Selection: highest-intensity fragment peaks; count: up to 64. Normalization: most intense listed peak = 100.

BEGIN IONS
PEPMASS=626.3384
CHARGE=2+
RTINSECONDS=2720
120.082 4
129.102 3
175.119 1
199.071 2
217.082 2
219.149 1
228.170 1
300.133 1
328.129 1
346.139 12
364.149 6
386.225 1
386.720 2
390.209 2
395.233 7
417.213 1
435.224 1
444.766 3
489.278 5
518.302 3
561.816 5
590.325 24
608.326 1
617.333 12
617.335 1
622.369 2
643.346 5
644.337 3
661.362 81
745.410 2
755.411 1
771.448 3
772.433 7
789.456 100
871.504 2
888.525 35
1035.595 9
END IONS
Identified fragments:
- 789.456: y7
- 661.362: y6
- 888.525: y8
- 590.325: y5
- 346.139: b3-H2O
- 617.333: prec-H2O^2
- 1035.595: y9
- 395.233: y7^2
- 772.433: y7-NH3
- 364.149: b3
- 643.346: y6-H2O
- 489.278: y4
- 561.816: y10^2
- 120.082: imm(F)
- 771.448: y7-H2O
- 518.302: y9^2
- 644.337: b6-H2O
- 444.766: y8^2
- 390.209: y3
- 199.071: b2-H2O
- 217.082: b2
- 871.504: y8-NH3
- 386.720: y7-NH3^2
- 228.170: internal VK
- 386.225: y7-H2O^2
- 175.119: y1
Ranked matches: {"ESFVKATVQSR": 0.99}
Modified residues: none
Calculated monoisotopic mass: 1250.6619 Da
Precursor error: +0.3 ppm
Matched intensity: 95%
Backbone bonds with an ion: 9 of 10
Source protein: Myosin-1 (Myh1, Q5SX40)
Organism: Mus musculus
Residues whose order the peaks leave open: Q9-S10

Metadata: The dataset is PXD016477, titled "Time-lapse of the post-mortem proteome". Taxon: Mus musculus. Cleaved with trypsin. Instrument = Q Exactive.